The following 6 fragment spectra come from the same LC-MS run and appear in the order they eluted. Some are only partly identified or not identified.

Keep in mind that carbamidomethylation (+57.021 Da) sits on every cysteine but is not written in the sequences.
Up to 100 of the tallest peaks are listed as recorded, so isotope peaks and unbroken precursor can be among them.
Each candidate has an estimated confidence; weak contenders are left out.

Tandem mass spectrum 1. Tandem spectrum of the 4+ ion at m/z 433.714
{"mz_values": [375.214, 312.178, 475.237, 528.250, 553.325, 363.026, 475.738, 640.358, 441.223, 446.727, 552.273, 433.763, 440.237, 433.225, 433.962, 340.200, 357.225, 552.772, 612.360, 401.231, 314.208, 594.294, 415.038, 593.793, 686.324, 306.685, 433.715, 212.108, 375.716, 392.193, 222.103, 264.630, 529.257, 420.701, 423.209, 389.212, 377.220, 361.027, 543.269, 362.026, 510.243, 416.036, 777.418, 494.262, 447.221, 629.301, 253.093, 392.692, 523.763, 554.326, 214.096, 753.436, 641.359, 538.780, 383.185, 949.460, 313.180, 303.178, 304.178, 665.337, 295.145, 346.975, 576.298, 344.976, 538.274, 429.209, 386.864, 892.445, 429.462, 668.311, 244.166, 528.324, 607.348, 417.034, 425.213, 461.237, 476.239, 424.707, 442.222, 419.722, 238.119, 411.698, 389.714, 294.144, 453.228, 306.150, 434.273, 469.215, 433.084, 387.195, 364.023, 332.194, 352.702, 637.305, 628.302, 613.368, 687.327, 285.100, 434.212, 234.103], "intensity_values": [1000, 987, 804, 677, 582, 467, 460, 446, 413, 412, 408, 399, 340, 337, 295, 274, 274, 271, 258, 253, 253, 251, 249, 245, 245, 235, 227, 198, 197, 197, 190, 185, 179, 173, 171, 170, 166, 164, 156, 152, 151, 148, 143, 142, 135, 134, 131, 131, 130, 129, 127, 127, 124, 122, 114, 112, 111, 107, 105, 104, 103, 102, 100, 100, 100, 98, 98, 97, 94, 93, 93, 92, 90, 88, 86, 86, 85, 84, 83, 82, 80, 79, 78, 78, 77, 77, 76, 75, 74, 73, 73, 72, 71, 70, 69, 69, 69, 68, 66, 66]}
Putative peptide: K(lac)RPWHDGPGTSEHR (fairly confident, 90%)
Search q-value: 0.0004; Protein: pre-mRNA 3' end processing protein WDR33 (WDR33, Q9C0J8); Neutral mass: 1730.827 Da
Fragment ions:
212.108 → y3-H2O^2+
253.093 → HD internal
264.630 → y4^2+
306.150 → y5-H2O^2+
312.178 → y2
313.180 → y2 iso1
340.200 → b2-NH3
357.225 → b2
383.185 → y7-H2O^2+
389.212 → b5^2+
389.714 → b5^2+ iso1
392.193 → y7^2+
392.692 → y7^2+ iso1
411.698 → y8-H2O^2+
420.701 → y8^2+
423.209 → y3-H2O
429.209 → p-H2O^4+
429.462 → p-NH3^4+
433.715 → p^4+
433.962 → p^4+ iso1
434.212 → p^4+ iso2
441.223 → y3
442.222 → y3 iso1
446.727 → b6^2+
469.215 → y9-H2O^2+
475.237 → b7^2+
475.738 → b7^2+ iso1
476.239 → b7^2+ iso2
510.243 → y4-H2O
523.763 → b8^2+
528.250 → y4
529.257 → y4 iso1
543.269 → b9-H2O^2+
552.273 → b9^2+
552.772 → b9^2+ iso1
593.793 → b10-H2O^2+
594.294 → b10-H2O^2+ iso1
612.360 → a4
613.368 → a4 iso1
629.301 → y5
637.305 → b11-H2O^2+
640.358 → b4
641.359 → b4 iso1
668.311 → y6-H2O
686.324 → y6
687.327 → y6 iso1
777.418 → b5
892.445 → b6
949.460 → b7

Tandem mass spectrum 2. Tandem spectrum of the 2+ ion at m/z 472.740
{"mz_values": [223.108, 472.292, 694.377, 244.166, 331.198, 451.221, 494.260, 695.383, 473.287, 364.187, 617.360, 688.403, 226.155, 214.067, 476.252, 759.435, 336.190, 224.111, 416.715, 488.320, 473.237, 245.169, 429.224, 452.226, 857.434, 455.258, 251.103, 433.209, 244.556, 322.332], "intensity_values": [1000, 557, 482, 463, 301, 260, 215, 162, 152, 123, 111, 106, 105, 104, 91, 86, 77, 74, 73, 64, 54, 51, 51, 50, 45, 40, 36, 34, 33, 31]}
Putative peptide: SYK(lac)YSPK (leaning, 75%) / anything else (doubtful, 25%)
Neutral mass: 943.465 Da
Fragment ions:
223.108 → a2
224.111 → a2 iso1
226.155 → y2-H2O
244.166 → y2
245.169 → y2 iso1
251.103 → b2
331.198 → y3
336.190 → YK(lac)-CO internal
364.187 → YK(lac) internal
429.224 → y6^2+
433.209 → b3-H2O
451.221 → b3
452.226 → b3 iso1
476.252 → y4-H2O
494.260 → y4
694.377 → y5
695.383 → y5 iso1
857.434 → y6

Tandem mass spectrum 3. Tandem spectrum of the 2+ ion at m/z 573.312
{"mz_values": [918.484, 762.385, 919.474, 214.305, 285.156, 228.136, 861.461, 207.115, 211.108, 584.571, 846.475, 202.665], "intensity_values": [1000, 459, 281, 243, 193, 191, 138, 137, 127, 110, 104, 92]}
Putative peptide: VQGVGSK(lac)GWR (doubtful, 35%) / anything else (leaning, 65%)
Neutral mass: 1144.609 Da
Fragment ions:
211.108 → b2-NH3
228.136 → b2
285.156 → b3
762.385 → y6
861.461 → y7
918.484 → y8

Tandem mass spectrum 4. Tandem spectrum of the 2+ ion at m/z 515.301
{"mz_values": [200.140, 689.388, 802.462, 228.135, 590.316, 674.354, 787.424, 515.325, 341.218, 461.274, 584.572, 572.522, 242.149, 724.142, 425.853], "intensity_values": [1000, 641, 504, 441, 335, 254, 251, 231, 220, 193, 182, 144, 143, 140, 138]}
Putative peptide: NLLVENK(lac)K (fairly confident, 85%) / anything else (doubtful, 15%)
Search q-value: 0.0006; Protein: Pre-mRNA-splicing factor 18 (PRPF18, Q99633); Neutral mass: 1028.587 Da
Fragment ions:
200.140 → a2
228.135 → b2
341.218 → b3
461.274 → y3
590.316 → y4
689.388 → y5
802.462 → y6

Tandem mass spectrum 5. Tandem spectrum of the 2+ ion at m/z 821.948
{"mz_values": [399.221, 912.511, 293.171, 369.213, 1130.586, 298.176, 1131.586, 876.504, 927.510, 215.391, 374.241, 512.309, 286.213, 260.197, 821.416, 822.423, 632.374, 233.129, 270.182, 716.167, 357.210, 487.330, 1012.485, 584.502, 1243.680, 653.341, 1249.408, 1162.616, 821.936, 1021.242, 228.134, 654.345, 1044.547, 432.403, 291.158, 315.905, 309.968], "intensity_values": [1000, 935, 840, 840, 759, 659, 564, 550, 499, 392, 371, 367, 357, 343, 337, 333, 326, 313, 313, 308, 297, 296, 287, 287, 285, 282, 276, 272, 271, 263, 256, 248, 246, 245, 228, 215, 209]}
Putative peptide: TPK(lac)ISMPDVNLNLK picked at isotope +1 (tentative, 40%) / anything else (tentative, 60%)
Neutral mass: 1641.881 Da (M+1 peak)
Fragment ions:
260.197 → y2
357.210 → y3-NH3
374.241 → y3
399.221 → b3
487.330 → y4
512.309 → b4
912.511 → y8
1130.586 → y10
1131.586 → y10 iso1
1243.680 → y11

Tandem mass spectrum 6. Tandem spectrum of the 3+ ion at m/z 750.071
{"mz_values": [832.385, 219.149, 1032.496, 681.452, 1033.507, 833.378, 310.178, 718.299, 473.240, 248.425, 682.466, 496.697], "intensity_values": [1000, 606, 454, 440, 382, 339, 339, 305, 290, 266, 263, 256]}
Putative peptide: VFSATLGLVDIVK(lac)GTNSYYK picked at isotope +1 (tentative, 40%) / anything else (tentative, 60%)
Neutral mass: 2247.191 Da (M+1 peak)
Fragment ions:
219.149 → a2
310.178 → y2
473.240 → y3
832.385 → y7
1032.496 → y8
1033.507 → y8 iso1

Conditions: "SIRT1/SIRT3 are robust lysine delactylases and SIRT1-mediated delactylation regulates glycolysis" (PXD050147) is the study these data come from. In terms of species, the sample is from Homo sapiens. Sample details: strain: HepG2; material: cells; health: hepatoblastoma; genotype: SIRT1 knockout; extract: lysine lactylation peptide enrichment (pan anti-Kla). Proteolysis was carried out with trypsin. Instrument used: Q Exactive HF. Fragmentation used: HCD.